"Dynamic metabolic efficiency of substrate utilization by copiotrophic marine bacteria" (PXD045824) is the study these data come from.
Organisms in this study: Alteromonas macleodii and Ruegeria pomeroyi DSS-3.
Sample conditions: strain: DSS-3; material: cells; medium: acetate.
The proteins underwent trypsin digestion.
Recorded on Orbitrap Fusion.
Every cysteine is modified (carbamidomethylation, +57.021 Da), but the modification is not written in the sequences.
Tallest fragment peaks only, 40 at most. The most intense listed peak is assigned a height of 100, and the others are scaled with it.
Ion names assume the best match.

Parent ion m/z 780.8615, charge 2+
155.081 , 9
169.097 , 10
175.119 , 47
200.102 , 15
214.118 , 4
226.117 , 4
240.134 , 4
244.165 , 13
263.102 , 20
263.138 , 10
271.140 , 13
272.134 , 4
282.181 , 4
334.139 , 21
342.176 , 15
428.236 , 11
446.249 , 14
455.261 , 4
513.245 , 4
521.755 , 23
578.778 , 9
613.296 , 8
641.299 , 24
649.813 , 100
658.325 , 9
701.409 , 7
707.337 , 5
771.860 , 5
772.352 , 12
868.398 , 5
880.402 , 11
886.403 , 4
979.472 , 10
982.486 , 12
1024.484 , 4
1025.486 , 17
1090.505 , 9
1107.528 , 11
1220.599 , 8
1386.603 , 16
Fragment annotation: y1 at 175.119, y3 at 446.249, y5 at 658.325, y8++ at 521.755, y9++ at 578.778, y11++ at 649.813, b2 at 263.102, b3 at 334.139, b12 at 1386.603, y2-H2O at 272.134, y3-H2O at 428.236, y5-NH3 at 641.299, y8-H2O at 1024.484, y8-NH3 at 1025.486, y8-NH3++ at 513.245, precursor-H2O++ at 771.860, precursor-NH3++ at 772.352
Sequence: FDAANPTWPDRDR
Match probability: 0.99
Modified residues: none; Elemental formula: C68H97N21O22; Calculated mass: 1559.7117 Da; Precursor mass error: -2.1 ppm; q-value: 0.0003; Source protein: Transketolase (tkt, Q5LSA3); Species: Ruegeria pomeroyi; Neutral mass: 1559.708 Da; Stretches of unproven order: F1-D2, P6-W8, P9-D10, R11-D12